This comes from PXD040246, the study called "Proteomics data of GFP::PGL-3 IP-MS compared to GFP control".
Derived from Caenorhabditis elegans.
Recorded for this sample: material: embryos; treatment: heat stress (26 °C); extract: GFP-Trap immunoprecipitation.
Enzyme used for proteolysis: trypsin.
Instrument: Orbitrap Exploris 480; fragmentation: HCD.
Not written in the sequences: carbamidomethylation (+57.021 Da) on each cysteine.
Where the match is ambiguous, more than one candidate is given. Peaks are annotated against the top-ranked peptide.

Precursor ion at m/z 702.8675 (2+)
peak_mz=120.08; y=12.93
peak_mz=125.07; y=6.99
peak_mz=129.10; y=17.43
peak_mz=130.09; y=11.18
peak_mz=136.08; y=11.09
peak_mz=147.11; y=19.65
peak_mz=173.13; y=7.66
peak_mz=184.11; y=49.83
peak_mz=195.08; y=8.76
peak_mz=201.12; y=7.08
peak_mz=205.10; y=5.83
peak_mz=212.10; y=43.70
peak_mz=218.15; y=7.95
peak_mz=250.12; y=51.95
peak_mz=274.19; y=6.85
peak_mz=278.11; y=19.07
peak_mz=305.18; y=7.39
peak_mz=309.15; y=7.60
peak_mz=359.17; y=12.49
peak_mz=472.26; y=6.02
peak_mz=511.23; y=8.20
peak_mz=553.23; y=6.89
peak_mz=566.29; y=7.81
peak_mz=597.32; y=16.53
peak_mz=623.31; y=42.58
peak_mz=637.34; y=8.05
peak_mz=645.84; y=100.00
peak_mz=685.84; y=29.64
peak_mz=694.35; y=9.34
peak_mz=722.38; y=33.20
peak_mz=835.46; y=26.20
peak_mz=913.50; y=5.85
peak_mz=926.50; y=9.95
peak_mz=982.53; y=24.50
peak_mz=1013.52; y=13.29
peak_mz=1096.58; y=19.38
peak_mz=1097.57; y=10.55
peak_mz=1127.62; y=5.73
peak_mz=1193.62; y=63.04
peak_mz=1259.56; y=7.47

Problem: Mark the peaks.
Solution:
ion	m/z
imm F	120.08
y1-H2O	129.10
y1-NH3	130.09
y1	147.11
a2	184.11
b2-NH3	195.08
y2-NH3	201.12
b2	212.10
y2	218.15
y3	305.18
b3	309.15
int(PNF)	359.17
b5-NH3	553.23
y5	566.29
y11²⁺	597.32
y6	623.31
y12-NH3²⁺	637.34
y12²⁺	645.84
p-NH3²⁺	694.35
y7	722.38
y8	835.46
y9	982.53
y10	1096.58
y11	1193.62

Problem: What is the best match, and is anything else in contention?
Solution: NPPNFLVGNFSAK [0.99]

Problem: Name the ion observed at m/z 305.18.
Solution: Peak m/z 305.18 -> y3: the last 3 residues (SAK), charge 1+.

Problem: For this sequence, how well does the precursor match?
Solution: The calculated m/z comes out at 702.8672, for an error of +0.5 ppm.

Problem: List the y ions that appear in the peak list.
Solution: y1, y2, y3, y5, y6, y7, y8, y9, y10, y11 and y12.

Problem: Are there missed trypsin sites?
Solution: Count: 0.